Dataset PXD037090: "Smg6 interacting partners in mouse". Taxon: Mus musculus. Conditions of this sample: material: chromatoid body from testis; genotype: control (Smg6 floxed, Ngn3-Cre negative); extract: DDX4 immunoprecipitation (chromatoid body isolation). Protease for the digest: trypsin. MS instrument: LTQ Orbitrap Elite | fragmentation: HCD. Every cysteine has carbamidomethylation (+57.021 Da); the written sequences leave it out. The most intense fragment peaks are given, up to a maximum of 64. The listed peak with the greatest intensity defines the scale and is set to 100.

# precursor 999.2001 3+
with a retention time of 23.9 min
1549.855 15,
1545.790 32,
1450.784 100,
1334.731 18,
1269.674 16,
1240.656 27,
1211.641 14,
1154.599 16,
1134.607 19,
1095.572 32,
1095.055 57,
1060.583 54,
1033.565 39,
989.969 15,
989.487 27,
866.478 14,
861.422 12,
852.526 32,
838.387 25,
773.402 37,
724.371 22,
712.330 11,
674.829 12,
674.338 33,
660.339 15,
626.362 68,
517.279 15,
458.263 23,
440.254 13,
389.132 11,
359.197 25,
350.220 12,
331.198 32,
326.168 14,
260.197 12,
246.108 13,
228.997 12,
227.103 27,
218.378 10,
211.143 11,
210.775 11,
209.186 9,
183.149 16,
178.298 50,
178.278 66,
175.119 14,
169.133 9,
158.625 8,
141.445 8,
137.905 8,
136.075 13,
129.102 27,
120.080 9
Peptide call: TSGLVVESGHGVSHVVPISEGDLLPGLPSR
Conf.: high
PTMs: none
Elemental formula: C131H215N37O43
Monoisotopic mass: 2994.5774 Da
Precursor error: +0.3 ppm
Intensity explained: 41%
Cleavages seen: 11 of 29
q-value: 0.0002
From protein: Actin-like protein 7B (Actl7b, Q9QY83)
Residues: 195-224
Precursor neutral mass: 2994.578 Da
Order not shown by the fragments: T1-G3, V6-S8, G9-H14, P17-I18, S19-D22, P25-S29
Fragment assignments: 175.119 [y1] | 246.108 [b3] | 331.198 [a4] | 359.197 [b4] | 389.132 [internal SEGD] | 440.254 [b5-H2O] | 458.263 [b5] | 626.362 [y6] | 674.338 [b14^2] | 773.402 [b8] | 852.526 [y8] | 1211.641 [y24-NH3^2] | 1240.656 [y12] | 1269.674 [y25^2] | 1450.784 [y14] | 1545.790 [b16] | 1549.855 [y15]